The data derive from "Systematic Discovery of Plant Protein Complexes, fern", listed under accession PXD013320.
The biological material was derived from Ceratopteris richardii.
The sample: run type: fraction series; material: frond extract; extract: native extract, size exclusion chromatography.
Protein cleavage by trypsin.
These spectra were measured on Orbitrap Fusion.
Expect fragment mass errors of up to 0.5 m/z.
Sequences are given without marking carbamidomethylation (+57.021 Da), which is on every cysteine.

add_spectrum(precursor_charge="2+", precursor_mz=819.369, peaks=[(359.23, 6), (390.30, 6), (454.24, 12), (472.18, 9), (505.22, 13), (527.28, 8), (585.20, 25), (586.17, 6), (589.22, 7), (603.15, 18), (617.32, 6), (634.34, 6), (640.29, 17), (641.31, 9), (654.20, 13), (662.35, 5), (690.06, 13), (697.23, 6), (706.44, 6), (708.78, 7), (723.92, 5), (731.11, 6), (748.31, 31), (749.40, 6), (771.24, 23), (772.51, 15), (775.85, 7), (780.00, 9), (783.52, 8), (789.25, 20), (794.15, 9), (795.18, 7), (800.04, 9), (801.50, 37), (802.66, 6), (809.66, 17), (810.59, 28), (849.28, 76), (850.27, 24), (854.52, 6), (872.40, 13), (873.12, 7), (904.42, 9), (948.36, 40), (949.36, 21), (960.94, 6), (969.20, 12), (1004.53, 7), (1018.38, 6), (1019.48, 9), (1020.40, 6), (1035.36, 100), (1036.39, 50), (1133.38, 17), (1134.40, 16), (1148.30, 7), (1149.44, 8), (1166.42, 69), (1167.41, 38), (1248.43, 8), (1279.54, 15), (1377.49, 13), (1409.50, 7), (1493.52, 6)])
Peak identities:
- b4, 359.23
- y3, 390.30
- b5-H2O, 454.24
- b5, 472.18
- y4, 505.22
- b6-H2O, 585.20
- b6, 603.15
- y5, 634.34
- y11++, 640.29
- y6, 748.31
- y6 M+1, 749.40
- b8-H2O, 771.24
- b8, 789.25
- p-H2O++, 810.59
- y7, 849.28
- y7 M+1, 850.27
- b9-H2O, 872.40
- y8, 948.36
- y8 M+1, 949.36
- b10, 1004.53
- y9-NH3, 1018.38
- y9, 1035.36
- y9 M+1, 1036.39
- b11, 1133.38
- y10-H2O, 1148.30
- y10-NH3, 1149.44
- y10, 1166.42
- y10 M+1, 1167.41
- b12, 1248.43
- y11, 1279.54
- b13, 1377.49
Best hit: TGAELMSVTNEDENK (confident)
Mods: none
Monoisotopic mass: 1636.7250 Da
Explained intensity: 71%
Backbone bonds with an ion: 10 of 14
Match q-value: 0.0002
Observed mass: 1636.723 Da
Order not fixed by the main ion series: T1-E4, N14-K15